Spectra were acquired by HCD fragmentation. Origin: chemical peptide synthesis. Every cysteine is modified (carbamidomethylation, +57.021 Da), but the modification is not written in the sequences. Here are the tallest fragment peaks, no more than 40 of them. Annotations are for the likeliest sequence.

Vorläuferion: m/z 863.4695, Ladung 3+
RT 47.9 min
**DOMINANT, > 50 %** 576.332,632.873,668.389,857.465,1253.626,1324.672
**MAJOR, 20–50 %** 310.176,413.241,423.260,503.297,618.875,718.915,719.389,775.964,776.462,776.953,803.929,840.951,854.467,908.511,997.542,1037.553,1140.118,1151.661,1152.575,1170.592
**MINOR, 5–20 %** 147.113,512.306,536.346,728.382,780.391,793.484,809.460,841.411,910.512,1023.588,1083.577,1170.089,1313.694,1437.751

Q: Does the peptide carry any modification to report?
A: No, there is none to report.

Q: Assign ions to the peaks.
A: {"y1 +K": 147.113, "y2 +Y": 310.176, "y3 +L": 423.260, "y4 +L": 536.346, "y7 +SGI": 793.484, "y8 +D": 908.511, "y9 +E": 1037.553, "y10 +D": 1152.575, "y11 +T": 1253.626, "y12 +A": 1324.672, "y13 +I": 1437.751, "b7": 809.460, "b8 +T": 910.512, "b9 +L": 1023.588, "b9 2+": 512.306, "b10 +Q": 1151.661, "b10 2+": 576.332, "b11 2+ +I": 632.873, "b12 2+ +A": 668.389, "b13 2+ +T": 718.915, "b15 2+ +DE": 840.951, "b20 2+": 1083.577, "b21 2+ +L": 1140.118, "y7-NH3": 776.462, "b9-H2O 2+": 503.297, "parent-H2O 3+": 857.465}

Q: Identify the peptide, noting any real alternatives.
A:
#1 VRPQTNITLQIATDEDSGILLYK (near certain)